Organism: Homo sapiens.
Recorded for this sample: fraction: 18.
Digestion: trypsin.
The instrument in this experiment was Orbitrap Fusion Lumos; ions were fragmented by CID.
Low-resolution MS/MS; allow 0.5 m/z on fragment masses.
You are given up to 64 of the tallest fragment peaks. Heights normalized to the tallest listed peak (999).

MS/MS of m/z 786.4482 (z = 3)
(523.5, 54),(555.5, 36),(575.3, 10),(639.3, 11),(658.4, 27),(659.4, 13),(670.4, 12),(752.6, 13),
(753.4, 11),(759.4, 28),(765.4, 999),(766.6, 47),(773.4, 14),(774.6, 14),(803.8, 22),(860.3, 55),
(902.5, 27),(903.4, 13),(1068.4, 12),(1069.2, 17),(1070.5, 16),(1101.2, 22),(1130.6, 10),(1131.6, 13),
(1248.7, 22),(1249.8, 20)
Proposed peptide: (+229.16)-FLSAIVSSVDK(+229.16)IPYGM(+15.99)R (0.90)
Modifications: a TMT 6/10/11-plex tag on the N-terminus, a TMT 6/10/11-plex tag on K11 and oxidation on M16
Precursor error: -0.1 ppm
Intensity explained: 6%
Backbone bonds with an ion: 2 of 16
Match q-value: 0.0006
Observed mass: 2356.323 Da
Stretches of unproven order: F1-D10, I12-R17
Interpreted peaks:
y7++ 555.5
b10+ 1248.7
b11++ 803.8
b10+ isotope 1249.8